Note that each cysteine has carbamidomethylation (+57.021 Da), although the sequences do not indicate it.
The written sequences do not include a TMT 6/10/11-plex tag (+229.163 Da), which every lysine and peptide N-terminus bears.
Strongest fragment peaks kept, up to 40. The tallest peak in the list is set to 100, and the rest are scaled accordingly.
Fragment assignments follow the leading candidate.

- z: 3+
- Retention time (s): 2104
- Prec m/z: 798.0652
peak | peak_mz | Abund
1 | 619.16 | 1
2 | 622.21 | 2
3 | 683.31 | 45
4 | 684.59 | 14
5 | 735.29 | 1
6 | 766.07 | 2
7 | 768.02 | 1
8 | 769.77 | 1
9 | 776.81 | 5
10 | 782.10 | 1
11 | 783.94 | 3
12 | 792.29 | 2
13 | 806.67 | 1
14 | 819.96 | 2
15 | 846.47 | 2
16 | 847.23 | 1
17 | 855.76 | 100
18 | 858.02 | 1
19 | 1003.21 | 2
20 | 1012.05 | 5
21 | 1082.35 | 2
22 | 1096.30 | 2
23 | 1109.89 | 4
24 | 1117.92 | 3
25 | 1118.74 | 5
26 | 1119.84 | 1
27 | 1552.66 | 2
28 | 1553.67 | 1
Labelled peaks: 683.31 = y(6); 855.76 = b(14)^2; 1109.89 = b(19)^2
Sequences that fit:
1. SAYALCTFALSTGDPSQPVR and a sodium ion in place of a proton (+21.982 Da), position not fixed by the fragments (40%)
2. something unlisted (60%)
Measured neutral mass: 2391.174 Da

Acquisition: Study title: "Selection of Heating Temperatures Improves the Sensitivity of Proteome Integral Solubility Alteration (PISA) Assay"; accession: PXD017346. The material is from Homo sapiens. Lysates reduced (TCEP), alkylated (iodoacetamide), SP3 on-bead Lys-C/trypsin digestion, TMT labelling, pooling, high-pH reversed-phase fractionation into 24 fractions; LC-MS/MS with FAIMS on Orbitrap Fusion. Sample details: material: cell line lysate. The digesting enzyme was trypsin. The mass spectrometer used was Orbitrap Fusion, with CID as the fragmentation method. Fragment masses are of low resolution, good to about 0.5 m/z.